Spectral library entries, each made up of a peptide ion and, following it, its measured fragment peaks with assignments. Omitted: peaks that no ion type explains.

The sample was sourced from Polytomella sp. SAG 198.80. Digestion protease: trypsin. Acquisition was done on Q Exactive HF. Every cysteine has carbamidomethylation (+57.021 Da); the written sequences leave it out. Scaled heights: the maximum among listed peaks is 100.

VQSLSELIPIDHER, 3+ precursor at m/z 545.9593
1208.611 (9) (y10), 992.541 (7) (y8), 879.461 (13) (y7), 766.380 (100) (y6),
739.391 (1) (b7-H2O), 669.328 (7) (y5), 626.314 (3) (b6-H2O), 592.271 (1) (int. PIDHE),
556.244 (9) (y4), 539.222 (1) (y4-NH3), 441.219 (14) (y3), 417.195 (2) (int. SLSE),
383.694 (7) (y6++), 330.164 (4) (int. LSE), 312.153 (1) (int. LSE-H2O), 228.133 (2) (b2),
217.081 (2) (int. SE), 201.123 (2) (int. SL), 175.118 (2) (y1), 173.127 (1) (int. SL-CO)
Confidence in the match: very strong, 99%